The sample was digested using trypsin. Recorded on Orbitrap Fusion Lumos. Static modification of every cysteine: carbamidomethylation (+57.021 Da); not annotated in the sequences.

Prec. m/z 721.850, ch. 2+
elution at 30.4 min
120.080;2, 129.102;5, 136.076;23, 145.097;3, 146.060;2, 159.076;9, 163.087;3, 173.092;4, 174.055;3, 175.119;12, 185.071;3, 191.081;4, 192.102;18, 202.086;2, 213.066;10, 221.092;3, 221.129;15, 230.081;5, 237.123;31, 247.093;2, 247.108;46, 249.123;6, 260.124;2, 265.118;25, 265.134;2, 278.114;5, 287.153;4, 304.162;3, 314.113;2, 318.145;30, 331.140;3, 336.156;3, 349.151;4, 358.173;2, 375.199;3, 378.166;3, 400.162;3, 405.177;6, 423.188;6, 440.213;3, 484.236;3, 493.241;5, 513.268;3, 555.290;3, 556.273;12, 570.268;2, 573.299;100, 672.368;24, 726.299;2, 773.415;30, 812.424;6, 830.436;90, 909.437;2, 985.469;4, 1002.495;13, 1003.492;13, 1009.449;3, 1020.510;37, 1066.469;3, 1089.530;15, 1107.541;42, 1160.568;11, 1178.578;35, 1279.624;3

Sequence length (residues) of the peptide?
The peptide is 13 residues long.

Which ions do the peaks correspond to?
175.119 (y1) | 304.162 (y2) | 375.199 (y3) | 573.299 (y5) | 672.368 (y6) | 773.415 (y7) | 830.436 (y8) | 1020.510 (y9) | 1107.541 (y10) | 1178.578 (y11) | 1279.624 (y12) | 265.118 (b2) | 336.156 (b3) | 423.188 (b4) | 358.173 (y3-NH3) | 555.290 (y5-H2O) | 556.273 (y5-NH3) | 812.424 (y8-H2O) | 1002.495 (y9-H2O) | 1003.492 (y9-NH3) | 1089.530 (y10-H2O) | 1160.568 (y11-H2O) | 247.108 (b2-H2O) | 318.145 (b3-H2O) | 405.177 (b4-H2O) | 237.123 (a2) | 145.097 (TA-CO internal) | 159.076 (AS internal) | 173.092 (TA internal) | 260.124 (TAS internal) | 278.114 (SW(kyn) internal) | 331.140 (ASW(kyn)-H2O internal) | 349.151 (ASW(kyn) internal) | 136.076 (imm Y)

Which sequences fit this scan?
1) YTASW(kyn)GTVPTAER [good, 90%]

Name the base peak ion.
m/z 573.299 is identified as y5, representing the last 5 residues (PTAER), charge 1+.

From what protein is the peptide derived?
Uncharacterized protein (CTM46_00960, A0A2D3LHS0), residues 353 to 365.